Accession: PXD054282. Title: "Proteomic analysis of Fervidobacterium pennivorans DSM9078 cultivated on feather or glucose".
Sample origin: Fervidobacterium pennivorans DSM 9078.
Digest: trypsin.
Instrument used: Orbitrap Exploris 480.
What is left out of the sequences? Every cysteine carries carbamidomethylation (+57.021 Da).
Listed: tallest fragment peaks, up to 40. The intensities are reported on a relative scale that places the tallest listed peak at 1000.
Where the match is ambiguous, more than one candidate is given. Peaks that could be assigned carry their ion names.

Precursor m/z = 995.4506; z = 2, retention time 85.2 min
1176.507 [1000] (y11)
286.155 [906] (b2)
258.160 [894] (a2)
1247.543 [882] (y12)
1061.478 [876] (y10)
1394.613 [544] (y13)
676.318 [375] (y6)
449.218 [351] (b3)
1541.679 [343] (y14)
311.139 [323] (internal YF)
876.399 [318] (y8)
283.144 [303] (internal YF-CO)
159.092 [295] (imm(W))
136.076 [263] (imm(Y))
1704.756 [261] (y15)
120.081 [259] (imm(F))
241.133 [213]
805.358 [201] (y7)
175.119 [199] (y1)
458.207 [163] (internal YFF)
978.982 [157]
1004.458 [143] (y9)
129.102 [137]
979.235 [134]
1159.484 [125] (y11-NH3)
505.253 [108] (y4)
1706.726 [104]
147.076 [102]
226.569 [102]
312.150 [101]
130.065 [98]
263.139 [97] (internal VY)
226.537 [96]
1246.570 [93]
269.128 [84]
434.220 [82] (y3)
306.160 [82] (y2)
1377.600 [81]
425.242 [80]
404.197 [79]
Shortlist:
#1 WVYFFAN[Deamidated]GQAEGNAQMR, 0.99
Explained intensity: 85%
Backbone bonds with an ion: 14 of 16
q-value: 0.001
Protein's organism: Fervidobacterium pennivorans
Stretches of unproven order: W1-V2, G12-N13